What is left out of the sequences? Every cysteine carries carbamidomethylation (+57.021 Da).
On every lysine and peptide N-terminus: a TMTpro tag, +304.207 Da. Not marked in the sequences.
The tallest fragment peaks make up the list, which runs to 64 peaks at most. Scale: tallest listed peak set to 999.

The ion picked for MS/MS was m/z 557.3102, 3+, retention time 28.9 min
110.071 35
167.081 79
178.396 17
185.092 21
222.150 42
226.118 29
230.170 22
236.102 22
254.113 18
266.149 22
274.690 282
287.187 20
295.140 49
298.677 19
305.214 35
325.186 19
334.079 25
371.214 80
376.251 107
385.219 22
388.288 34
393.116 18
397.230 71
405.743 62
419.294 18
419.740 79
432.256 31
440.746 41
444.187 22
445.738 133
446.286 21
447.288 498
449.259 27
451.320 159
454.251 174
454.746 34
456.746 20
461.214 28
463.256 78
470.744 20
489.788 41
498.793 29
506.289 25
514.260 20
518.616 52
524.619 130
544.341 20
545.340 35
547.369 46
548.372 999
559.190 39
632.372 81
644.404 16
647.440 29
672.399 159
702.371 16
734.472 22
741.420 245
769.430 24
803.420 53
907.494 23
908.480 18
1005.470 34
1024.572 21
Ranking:
1. AAPQS(ph)PSVPK (confidence 0.99)
Mods: phosphorylation on S5
Chemical formula: C59[13C]14H123N14[15N]4O23P
Theoretical neutral mass: 1668.9097 Da
Error: -0.6 ppm
Bond coverage: 8 of 9
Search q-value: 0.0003
Source protein: Nuclear pore complex protein Nup155 (NUP155, O75694)
Position in protein: 988-997
Organism: Homo sapiens
Peaks accounted for:
internal PS-H2O 167.081
internal PS 185.092
internal PQ 226.118
y2++ 274.690
tag ion 305.214
b1 376.251
internal PQS(ph) 393.116
a2 419.294
b2 447.288
y1 451.320
b3 544.341
y2 548.372
a4 644.404
y3 647.440
b4 672.399
y4 734.472
b5-H3PO4 741.420
b7-H2O 1005.470
b8-H3PO4 1024.572

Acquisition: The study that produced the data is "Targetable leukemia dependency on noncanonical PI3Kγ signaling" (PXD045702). The sample comes from Homo sapiens. Recorded for this sample: extract: phosphopeptide enrichment (Fe-NTA). Digestion: trypsin. Fragmentation: HCD; instrument: Orbitrap Fusion Lumos.